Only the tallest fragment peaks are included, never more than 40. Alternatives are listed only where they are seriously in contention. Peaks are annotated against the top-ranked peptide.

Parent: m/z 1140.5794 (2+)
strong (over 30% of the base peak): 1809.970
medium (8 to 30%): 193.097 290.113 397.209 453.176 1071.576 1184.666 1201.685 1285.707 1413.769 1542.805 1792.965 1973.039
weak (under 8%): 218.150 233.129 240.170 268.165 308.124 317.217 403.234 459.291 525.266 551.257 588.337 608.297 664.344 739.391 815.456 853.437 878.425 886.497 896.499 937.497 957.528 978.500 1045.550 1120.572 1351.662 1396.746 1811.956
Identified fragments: y2 at 218.15; y3 at 317.22; y5 at 459.29; y6 at 588.34; y8 at 815.46; y9 at 886.50; y10 at 957.53; y11 at 1071.58; y12 at 1184.67; y13 at 1285.71; y14 at 1413.77; y15 at 1542.81; y18 at 1809.97; y19 at 1973.04; b2 at 308.12; y14-17 at 1396.75; y18-17 at 1792.97; y19-17(2+) at 978.50; b2-18 at 290.11; b3-18 at 453.18; a1 at 193.10; int. PGI at 268.17; int. PGIE at 397.21; int. PGIEQ at 525.27
Proposed peptides:
1. (cam)-YSYPGIEQTLNAANLEAAVAK 70%
2. other 30%
Observed mass: 2279.144 Da

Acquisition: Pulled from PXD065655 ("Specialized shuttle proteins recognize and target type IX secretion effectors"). Source organism: Flavobacterium johnsoniae. Enzyme: trypsin. What were the spectra measured on? Q Exactive Plus. Note that fragments of known charge are reported as if singly charged.